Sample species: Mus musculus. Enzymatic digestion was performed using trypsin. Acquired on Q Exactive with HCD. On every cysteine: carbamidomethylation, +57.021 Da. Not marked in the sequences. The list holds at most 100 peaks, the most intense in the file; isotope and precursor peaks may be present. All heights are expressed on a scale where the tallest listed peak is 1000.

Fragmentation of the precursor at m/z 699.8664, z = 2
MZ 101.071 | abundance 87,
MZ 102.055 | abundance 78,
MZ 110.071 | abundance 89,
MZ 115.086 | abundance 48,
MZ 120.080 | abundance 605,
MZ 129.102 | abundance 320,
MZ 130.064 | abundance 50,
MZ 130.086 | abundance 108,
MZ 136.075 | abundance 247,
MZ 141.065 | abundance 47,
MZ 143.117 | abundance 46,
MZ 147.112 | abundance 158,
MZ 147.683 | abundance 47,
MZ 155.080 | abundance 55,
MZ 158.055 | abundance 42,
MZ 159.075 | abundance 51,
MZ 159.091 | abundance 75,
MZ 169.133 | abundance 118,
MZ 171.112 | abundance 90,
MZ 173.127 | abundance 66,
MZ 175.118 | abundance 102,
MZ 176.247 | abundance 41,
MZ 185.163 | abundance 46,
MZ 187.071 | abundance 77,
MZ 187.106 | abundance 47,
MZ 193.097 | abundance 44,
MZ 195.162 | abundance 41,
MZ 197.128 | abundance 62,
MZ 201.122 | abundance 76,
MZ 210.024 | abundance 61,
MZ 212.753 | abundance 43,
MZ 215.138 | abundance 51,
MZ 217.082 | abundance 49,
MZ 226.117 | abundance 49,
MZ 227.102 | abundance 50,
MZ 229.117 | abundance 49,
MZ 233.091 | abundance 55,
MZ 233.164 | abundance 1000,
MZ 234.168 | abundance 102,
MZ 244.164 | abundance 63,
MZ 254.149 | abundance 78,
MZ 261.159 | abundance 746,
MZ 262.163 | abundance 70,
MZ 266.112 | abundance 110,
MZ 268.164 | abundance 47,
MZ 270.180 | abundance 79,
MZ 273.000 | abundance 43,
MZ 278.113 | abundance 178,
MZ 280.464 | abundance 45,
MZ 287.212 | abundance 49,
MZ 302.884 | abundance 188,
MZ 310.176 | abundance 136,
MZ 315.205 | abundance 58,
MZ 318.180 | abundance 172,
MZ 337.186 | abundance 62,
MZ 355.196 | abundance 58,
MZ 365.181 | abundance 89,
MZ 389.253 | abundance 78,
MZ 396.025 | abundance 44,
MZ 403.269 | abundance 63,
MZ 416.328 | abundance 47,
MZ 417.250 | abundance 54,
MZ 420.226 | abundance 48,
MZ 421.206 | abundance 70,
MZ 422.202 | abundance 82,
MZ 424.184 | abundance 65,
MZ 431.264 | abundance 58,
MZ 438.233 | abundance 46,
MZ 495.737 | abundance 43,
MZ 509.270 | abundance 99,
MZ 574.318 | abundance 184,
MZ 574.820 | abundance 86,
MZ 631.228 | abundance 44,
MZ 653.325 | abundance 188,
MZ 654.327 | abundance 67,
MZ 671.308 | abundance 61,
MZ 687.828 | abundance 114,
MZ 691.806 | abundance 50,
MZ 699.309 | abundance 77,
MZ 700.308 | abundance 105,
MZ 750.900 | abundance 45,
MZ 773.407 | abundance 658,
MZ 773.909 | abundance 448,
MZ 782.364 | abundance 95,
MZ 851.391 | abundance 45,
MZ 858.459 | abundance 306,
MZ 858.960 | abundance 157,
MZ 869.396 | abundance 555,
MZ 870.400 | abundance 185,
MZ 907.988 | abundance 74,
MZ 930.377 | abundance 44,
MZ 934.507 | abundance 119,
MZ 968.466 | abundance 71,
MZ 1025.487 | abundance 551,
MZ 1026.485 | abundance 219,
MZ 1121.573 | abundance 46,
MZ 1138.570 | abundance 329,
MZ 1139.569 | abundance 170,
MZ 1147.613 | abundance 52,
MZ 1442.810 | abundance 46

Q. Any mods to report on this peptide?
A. None to report.

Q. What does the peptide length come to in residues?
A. 13 residues.

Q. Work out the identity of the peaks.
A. 147.112 y1 | 310.176 y2 | 438.233 y3 | 509.270 y4 | 653.325 y6 | 782.364 y7 | 869.396 y8 | 968.466 y9 | 1025.487 y10 | 1138.570 y11 | 261.159 b2 | 431.264 b4 | 129.102 y1-H2O | 130.086 y1-NH3 | 420.226 y3-H2O | 421.206 y3-NH3 | 851.391 y8-H2O | 233.164 a2 | 403.269 a4 | 141.065 int SA-H2O | 143.117 int LG-CO | 159.075 int SA | 171.112 int LG | 187.071 int EG | 187.106 int VS | 217.082 int SE | 270.180 int LGV | 318.180 int FLG | 417.250 int FLGV | 101.071 immonium Q | 102.055 immonium E | 120.080 immonium F | 136.075 immonium Y | 234.168 a2 iso1 | 262.163 b2 iso1 | 654.327 y6 iso1 | 870.400 y8 iso1 | 1026.485 y10 iso1 | 1139.569 y11 iso1

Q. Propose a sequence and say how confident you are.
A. IFLGVSEGSAQYK
Certainty: firm, 99%
Not ruled out: n/a

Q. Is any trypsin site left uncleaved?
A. No site was missed.

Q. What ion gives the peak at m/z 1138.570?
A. m/z 1138.570 represents y11, namely the last 11 residues (LGVSEGSAQYK), charge 1+.